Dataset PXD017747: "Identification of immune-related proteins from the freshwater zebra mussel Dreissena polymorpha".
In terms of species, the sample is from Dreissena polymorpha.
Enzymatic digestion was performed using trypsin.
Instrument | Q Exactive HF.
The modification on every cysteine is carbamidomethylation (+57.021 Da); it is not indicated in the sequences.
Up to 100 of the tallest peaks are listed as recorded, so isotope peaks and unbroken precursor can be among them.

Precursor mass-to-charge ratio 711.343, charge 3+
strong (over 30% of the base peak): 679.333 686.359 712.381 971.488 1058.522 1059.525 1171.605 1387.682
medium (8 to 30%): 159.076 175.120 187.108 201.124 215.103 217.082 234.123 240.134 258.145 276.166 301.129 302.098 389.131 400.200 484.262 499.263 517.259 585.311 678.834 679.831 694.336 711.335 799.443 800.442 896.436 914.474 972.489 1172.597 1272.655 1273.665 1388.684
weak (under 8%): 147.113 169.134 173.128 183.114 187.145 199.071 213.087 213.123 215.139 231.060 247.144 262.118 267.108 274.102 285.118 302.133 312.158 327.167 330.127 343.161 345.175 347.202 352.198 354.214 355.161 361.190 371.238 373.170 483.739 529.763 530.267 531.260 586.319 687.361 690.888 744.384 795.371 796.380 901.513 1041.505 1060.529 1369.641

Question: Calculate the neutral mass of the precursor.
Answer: 2131.007 Da, found by subtracting 1.00728 from the m/z and multiplying the difference by 3.

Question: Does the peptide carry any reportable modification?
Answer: No.

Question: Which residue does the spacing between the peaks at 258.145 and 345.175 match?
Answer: The observed gap, 87.030, agrees with the residue mass of serine (S), 87.032.

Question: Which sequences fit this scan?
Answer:
  SGLSADDVDTLSGDITTHATR, confident

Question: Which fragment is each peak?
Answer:
1058.522 → y10
1059.525 → y10 iso1
971.488 → y9
686.359 → y6
1171.605 → y11
1387.682 → y13
799.443 → y7
258.145 → b3
972.489 → y9 iso1
175.120 → y1
585.311 → y5
1388.684 → y13 iso1
201.124 → int LS
1272.655 → y12
484.262 → y4
389.131 → int SADD
302.098 → int ADD
187.108 → int DV-28
694.336 → y13^2
1273.665 → y12 iso1
215.103 → int DV
240.134 → b3-18
914.474 → y8
217.082 → int DT
159.076 → int SA
234.123 → y4-17^2
276.166 → y2
800.442 → y7 iso1
347.202 → y3
274.102 → int SAD
1060.529 → y10 iso2
345.175 → b4
330.127 → int DDV
687.361 → y6 iso1
327.167 → b4-18
187.145 → int TL-28
173.128 → int LS-28
530.267 → y10^2 iso1
215.139 → int TL
231.060 → int DD
529.763 → y10^2
1041.505 → y10-17
199.071 → int DT-18
373.170 → int LSGD
586.319 → y5 iso1
183.114 → int LS-18